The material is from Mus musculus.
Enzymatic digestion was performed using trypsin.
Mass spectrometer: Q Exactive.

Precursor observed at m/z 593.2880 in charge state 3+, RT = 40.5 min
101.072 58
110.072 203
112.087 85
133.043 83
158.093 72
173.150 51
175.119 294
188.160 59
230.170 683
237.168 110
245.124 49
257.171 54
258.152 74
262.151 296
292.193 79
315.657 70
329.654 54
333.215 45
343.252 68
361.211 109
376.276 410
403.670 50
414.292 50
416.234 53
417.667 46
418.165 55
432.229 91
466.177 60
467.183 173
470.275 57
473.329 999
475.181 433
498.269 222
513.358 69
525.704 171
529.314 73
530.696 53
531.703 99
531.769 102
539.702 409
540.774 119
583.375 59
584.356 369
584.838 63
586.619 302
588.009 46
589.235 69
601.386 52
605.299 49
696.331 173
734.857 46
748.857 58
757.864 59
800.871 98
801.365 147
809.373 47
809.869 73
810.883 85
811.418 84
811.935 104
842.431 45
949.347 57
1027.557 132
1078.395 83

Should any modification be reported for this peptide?
Yes. The peptide carries the following: a TMT 6/10/11-plex tag on the N-terminus, oxidation on M1, carbamidomethylation on C3, carbamidomethylation on C4 and a TMT 6/10/11-plex tag on K10.

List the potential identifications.
(tmt)-M(ox)HC(cam)C(cam)DEVQPK(tmt) [probable]

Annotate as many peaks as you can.
101.072 = imm(Q) | 110.072 = imm(H) | 133.043 = imm(C(cam)) | 230.170 = intact tag | 237.168 = y2++ | 376.276 = y1 | 417.667 = b4++ | 466.177 = b5-H2O++ | 473.329 = y2 | 475.181 = b5++ | 530.696 = b6-H2O++ | 539.702 = b6++ | 583.375 = y3-H2O | 584.356 = y3-NH3 | 589.235 = b7++ | 601.386 = y3 | 949.347 = b5 | 1078.395 = b6

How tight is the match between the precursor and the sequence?
With a calculated m/z of 593.2860, the error comes to +3.3 ppm.